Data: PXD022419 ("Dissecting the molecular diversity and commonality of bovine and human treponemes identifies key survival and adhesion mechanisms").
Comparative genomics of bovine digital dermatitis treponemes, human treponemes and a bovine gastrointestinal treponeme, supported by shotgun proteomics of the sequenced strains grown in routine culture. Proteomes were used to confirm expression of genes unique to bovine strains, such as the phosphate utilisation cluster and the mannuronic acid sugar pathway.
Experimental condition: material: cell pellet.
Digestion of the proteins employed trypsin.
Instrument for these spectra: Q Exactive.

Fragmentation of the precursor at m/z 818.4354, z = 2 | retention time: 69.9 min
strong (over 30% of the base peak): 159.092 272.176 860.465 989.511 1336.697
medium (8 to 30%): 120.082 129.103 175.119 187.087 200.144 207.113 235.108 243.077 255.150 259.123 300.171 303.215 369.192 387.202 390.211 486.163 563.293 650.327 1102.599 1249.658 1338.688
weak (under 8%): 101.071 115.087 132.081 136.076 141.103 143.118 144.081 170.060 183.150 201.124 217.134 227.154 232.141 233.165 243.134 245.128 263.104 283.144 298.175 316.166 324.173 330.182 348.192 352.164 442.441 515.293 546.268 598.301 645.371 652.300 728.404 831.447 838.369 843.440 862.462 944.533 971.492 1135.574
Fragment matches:
y1	175.119
y2	232.141
y5	563.293
y6	650.327
y8	860.465
y9	989.511
y10	1102.599
y11	1249.658
y12	1336.697
b2	300.171
b3	387.202
y5-NH3	546.268
y8-NH3	843.440
y9-H2O	971.492
b3-H2O	369.192
a2	272.176
internal IS	201.124
internal SF-CO	207.113
internal SF	235.108
internal IE	243.134
internal PIS	298.175
internal ISF-H2O	330.182
internal ISF	348.192
imm. F	120.082
imm. Y	136.076
imm. W	159.092
Call: WISFIEPISPAYGR
How sure: near certain, 99%
Modified residues: none
Mass error: +6.5 ppm
Matched intensity: 67%
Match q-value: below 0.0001
From protein: Polysaccharide deacetylase (FUT82_07660, A0A0B7GVR5)